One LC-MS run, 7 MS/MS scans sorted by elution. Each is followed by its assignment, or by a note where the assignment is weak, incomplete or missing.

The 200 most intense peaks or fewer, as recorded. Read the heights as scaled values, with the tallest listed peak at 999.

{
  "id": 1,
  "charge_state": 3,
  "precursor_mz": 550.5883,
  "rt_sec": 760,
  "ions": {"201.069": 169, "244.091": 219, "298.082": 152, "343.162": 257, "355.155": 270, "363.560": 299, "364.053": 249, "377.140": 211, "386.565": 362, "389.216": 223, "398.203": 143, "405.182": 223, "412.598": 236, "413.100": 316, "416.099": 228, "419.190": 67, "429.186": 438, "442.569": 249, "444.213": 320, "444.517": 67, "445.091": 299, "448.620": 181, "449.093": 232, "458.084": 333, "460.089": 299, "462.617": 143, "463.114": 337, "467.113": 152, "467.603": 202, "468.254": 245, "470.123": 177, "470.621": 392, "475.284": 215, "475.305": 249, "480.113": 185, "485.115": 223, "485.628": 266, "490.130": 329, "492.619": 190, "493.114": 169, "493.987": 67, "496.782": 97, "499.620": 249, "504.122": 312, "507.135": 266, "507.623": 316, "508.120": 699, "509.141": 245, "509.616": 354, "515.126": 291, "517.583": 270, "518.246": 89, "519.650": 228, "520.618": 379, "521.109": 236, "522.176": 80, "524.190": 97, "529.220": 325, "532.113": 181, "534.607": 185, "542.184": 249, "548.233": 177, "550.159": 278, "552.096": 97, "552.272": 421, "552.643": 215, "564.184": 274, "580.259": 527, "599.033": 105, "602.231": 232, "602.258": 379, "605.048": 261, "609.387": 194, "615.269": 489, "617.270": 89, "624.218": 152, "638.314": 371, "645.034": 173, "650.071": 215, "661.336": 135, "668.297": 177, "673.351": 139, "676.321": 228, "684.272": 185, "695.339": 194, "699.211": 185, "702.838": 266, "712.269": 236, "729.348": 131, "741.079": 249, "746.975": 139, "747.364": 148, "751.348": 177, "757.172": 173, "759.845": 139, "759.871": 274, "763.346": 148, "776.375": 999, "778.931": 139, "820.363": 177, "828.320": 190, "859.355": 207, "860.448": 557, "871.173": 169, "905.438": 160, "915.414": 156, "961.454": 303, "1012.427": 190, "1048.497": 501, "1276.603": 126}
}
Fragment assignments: none made
Interpretation: no reliable match

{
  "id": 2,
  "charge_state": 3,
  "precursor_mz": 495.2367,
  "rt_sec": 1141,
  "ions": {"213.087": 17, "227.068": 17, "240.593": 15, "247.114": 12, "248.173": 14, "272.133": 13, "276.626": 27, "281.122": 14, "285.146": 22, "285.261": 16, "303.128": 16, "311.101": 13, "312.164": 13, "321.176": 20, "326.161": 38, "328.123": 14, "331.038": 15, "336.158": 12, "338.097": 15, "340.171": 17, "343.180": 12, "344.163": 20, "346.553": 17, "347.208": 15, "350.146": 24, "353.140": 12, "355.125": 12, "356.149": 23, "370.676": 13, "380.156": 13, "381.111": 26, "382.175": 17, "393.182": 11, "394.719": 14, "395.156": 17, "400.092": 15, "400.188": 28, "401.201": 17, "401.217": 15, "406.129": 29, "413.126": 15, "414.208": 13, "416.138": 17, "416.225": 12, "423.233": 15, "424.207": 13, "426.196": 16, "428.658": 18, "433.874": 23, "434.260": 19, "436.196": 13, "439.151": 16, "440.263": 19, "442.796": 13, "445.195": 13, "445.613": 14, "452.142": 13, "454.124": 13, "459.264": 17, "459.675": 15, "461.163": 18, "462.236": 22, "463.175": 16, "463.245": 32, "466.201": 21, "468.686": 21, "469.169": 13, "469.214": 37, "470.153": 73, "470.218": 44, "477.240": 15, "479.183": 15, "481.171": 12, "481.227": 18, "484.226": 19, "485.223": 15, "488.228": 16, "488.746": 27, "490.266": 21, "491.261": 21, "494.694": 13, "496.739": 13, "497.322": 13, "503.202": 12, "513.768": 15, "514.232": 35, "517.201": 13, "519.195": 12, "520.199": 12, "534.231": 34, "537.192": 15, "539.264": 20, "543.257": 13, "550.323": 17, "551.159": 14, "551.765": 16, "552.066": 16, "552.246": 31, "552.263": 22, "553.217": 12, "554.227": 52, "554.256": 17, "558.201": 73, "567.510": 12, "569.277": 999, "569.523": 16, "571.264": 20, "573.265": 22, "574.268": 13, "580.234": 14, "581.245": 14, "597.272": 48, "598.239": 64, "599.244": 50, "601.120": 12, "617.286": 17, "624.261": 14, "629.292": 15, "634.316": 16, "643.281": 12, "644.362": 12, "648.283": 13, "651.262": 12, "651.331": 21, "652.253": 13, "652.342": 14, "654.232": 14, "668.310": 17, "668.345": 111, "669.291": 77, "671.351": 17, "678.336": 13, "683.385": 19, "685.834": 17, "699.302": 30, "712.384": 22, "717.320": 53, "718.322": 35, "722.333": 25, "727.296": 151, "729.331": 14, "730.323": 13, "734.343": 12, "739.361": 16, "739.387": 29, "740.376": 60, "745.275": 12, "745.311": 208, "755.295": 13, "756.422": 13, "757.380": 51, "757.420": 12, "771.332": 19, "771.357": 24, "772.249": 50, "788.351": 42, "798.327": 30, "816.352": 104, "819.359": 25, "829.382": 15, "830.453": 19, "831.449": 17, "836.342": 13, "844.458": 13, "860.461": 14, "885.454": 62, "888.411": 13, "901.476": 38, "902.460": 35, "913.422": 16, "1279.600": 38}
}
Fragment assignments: none made
Interpretation: unidentified

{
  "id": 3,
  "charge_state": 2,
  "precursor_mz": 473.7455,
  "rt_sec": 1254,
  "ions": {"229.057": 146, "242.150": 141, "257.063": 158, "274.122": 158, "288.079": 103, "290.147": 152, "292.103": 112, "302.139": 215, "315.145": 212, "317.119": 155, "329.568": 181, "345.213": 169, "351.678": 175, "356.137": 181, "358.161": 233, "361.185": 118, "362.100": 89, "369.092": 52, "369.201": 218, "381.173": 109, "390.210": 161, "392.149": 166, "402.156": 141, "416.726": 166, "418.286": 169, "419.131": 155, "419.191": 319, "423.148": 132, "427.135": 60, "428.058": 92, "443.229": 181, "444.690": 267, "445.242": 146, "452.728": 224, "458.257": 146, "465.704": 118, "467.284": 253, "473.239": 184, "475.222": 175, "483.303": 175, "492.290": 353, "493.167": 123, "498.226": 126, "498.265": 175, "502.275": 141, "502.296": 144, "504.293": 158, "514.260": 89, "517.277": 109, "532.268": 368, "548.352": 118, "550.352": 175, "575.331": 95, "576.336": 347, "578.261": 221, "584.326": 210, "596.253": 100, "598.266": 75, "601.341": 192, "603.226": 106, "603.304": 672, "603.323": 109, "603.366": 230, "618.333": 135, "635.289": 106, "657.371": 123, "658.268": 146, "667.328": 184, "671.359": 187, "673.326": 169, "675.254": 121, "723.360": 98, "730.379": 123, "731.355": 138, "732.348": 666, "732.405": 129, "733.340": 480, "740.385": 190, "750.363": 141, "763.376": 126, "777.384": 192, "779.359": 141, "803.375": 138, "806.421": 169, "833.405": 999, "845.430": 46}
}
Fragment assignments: y2 = 290.147 | y3 = 419.191 | y4 = 532.268 | y5 = 603.304 | y6 = 732.348 | y7 = 833.405 | y3-17 = 402.156 | y4-18 = 514.260 | y6-17^2 = 358.161
Interpretation: LTEALEDR, probability 0.95
Share of listed intensity explained: 23%; Bond coverage: 6 of 7

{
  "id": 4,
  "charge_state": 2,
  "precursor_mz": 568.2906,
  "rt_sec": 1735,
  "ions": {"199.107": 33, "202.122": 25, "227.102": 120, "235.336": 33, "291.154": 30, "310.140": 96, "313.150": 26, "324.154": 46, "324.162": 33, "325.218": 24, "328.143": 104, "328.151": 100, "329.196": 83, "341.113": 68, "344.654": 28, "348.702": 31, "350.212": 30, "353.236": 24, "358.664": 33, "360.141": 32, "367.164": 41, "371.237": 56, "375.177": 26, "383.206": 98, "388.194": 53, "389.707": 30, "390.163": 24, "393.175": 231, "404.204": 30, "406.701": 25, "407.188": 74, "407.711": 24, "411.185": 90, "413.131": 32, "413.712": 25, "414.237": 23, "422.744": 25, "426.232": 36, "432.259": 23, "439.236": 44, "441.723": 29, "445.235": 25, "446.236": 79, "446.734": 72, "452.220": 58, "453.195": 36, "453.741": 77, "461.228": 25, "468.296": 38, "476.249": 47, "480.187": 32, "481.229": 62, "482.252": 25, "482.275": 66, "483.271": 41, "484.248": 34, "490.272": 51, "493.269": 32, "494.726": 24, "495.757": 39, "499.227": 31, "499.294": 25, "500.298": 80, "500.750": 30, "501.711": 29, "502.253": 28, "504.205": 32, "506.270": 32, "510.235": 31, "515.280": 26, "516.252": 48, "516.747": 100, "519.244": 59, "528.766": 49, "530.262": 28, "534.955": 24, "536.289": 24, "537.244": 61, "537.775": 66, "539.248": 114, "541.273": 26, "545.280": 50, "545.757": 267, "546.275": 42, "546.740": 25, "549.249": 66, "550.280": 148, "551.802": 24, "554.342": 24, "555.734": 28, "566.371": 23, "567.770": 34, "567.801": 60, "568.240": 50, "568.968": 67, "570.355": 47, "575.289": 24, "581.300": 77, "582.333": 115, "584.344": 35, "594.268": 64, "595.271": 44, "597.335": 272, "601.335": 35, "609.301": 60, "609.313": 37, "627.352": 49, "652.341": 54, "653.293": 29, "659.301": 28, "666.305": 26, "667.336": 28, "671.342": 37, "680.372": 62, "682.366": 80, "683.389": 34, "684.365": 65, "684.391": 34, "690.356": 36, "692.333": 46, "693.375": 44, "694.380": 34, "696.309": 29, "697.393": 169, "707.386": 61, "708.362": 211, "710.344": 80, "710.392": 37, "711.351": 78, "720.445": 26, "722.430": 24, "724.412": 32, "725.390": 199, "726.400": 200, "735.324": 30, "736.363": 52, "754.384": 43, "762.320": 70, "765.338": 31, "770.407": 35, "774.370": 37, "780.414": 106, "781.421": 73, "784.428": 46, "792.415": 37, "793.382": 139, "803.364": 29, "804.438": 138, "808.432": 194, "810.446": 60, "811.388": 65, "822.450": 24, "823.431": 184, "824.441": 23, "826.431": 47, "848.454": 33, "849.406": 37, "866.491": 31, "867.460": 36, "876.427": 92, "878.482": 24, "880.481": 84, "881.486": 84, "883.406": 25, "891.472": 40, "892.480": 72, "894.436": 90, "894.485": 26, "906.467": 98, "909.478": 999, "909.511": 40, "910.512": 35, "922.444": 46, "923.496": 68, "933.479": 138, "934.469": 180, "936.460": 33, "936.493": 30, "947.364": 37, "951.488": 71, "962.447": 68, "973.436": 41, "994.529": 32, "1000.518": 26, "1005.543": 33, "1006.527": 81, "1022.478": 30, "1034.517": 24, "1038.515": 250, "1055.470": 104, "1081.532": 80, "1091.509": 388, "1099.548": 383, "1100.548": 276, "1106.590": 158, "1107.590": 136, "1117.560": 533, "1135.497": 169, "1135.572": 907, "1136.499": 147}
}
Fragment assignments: none made
Interpretation: no peptide assigned

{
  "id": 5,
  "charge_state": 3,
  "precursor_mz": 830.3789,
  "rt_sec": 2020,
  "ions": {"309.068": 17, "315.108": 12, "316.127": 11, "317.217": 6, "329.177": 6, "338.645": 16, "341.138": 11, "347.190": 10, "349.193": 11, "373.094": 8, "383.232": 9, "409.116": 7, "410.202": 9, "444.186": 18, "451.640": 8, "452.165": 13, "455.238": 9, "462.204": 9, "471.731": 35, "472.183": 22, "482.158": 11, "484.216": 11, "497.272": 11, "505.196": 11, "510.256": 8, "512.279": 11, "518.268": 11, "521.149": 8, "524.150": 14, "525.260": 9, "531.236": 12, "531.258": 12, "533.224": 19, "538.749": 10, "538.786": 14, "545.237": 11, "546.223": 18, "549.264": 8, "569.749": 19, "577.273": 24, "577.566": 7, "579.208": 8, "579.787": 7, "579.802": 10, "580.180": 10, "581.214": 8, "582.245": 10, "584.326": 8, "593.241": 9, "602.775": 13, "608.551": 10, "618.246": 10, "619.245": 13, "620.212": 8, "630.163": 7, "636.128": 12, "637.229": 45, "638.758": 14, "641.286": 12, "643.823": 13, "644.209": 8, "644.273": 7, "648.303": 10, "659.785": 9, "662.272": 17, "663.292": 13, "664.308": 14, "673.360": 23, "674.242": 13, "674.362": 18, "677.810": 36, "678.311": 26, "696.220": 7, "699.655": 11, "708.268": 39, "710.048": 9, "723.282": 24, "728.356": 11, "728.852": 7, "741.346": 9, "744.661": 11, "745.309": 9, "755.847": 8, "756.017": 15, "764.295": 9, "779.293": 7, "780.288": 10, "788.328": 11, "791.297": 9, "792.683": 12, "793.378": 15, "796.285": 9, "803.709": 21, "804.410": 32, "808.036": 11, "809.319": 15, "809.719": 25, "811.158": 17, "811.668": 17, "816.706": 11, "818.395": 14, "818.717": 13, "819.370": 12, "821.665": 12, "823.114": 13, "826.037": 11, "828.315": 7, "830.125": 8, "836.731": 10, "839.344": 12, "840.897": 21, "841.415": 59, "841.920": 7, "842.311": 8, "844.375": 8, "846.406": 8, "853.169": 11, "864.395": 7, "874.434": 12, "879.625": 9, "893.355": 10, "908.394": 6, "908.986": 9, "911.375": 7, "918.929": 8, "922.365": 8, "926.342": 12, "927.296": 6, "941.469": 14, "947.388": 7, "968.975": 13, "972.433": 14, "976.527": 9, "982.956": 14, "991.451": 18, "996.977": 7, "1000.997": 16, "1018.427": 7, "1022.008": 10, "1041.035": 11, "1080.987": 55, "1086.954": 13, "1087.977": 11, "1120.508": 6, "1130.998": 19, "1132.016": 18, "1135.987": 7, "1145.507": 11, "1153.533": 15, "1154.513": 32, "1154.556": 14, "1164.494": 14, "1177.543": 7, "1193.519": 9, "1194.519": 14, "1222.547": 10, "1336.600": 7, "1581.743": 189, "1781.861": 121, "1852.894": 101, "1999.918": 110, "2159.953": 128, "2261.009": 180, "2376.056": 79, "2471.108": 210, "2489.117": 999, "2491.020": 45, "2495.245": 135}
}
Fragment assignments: none made
Interpretation: unknown

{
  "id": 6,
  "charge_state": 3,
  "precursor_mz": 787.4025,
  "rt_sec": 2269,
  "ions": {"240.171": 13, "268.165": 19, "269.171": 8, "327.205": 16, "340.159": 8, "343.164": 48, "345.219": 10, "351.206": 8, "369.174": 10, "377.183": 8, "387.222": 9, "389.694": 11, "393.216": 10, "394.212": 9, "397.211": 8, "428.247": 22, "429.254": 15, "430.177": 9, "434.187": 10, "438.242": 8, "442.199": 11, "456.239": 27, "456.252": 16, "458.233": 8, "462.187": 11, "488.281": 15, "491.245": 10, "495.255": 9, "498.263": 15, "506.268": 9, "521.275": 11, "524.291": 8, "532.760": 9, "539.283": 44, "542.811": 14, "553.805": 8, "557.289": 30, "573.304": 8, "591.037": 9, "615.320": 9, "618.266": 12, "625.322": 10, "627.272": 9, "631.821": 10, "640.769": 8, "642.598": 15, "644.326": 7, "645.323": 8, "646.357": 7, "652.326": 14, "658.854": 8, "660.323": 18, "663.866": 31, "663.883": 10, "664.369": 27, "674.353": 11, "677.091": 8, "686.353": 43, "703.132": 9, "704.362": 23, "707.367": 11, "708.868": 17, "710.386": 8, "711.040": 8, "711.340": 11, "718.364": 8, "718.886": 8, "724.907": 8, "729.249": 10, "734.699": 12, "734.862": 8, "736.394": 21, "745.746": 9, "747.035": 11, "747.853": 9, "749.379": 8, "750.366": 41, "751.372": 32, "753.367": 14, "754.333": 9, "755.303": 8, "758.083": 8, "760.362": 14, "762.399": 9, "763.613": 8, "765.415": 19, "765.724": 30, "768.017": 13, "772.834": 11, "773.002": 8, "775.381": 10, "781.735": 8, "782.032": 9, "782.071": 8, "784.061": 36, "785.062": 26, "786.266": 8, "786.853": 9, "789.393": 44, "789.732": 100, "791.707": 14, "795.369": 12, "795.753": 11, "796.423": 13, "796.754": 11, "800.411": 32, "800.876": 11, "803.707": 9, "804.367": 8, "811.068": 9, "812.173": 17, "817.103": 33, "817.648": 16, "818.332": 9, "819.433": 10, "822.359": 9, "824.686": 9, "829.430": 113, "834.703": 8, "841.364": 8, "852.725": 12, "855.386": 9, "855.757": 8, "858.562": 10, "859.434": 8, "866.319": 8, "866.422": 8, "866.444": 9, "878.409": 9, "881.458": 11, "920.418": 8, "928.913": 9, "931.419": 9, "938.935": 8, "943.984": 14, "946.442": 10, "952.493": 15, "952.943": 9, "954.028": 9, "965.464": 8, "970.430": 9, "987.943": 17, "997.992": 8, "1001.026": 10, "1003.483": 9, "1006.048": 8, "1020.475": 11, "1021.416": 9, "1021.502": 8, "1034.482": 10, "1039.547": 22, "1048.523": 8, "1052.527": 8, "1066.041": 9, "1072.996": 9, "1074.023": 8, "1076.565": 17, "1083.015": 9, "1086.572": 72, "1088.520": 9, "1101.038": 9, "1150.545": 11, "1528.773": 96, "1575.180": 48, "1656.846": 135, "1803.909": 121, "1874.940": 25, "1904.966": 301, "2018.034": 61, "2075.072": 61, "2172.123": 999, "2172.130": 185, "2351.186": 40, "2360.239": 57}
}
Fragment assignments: none made
Interpretation: no reliable match

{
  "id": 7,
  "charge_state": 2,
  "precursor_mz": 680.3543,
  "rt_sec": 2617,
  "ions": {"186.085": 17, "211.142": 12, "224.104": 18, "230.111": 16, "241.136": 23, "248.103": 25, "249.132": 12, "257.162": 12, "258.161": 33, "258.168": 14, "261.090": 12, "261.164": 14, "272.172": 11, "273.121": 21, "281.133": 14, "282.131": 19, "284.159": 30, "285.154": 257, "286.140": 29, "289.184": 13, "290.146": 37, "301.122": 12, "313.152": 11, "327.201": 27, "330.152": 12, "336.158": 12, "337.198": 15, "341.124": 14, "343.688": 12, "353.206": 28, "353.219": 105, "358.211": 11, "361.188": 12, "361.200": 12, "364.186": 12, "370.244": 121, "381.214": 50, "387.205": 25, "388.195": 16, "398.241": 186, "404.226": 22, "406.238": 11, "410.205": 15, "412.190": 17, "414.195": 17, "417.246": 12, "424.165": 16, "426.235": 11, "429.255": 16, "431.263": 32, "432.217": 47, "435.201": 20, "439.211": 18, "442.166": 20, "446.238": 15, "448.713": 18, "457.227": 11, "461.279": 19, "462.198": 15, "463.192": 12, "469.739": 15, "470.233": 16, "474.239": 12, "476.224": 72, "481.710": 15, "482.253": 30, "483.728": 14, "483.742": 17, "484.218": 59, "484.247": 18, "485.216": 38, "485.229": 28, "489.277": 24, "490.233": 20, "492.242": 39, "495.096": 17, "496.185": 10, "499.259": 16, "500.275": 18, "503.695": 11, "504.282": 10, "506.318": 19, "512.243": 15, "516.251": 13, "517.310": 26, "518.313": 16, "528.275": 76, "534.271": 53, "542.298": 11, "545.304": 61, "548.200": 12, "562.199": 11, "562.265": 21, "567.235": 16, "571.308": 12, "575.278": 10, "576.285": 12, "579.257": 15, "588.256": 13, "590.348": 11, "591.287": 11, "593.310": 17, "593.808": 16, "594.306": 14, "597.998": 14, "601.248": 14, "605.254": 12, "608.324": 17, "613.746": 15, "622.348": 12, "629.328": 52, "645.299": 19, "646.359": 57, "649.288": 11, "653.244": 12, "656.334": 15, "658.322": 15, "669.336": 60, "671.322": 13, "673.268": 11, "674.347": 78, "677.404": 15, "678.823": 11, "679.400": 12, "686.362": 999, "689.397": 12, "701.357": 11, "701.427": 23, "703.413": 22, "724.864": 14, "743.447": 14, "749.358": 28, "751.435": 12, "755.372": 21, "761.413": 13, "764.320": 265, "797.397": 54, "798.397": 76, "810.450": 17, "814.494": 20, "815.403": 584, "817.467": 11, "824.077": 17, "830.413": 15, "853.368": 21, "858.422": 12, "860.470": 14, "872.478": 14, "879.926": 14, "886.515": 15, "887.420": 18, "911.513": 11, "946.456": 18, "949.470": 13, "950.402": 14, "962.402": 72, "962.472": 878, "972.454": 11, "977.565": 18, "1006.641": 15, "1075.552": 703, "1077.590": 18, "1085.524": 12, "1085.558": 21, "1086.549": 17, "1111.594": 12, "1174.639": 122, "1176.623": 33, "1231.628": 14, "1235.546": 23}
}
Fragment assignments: none made
Interpretation: unidentified

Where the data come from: Species: Caulobacter vibrioides NA1000. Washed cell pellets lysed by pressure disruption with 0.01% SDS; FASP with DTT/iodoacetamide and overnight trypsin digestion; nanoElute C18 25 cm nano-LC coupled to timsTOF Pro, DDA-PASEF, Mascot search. Conditions of this sample: strain: NA1000; material: whole cells. The digest was prepared with trypsin. These spectra were measured on timsTOF Pro.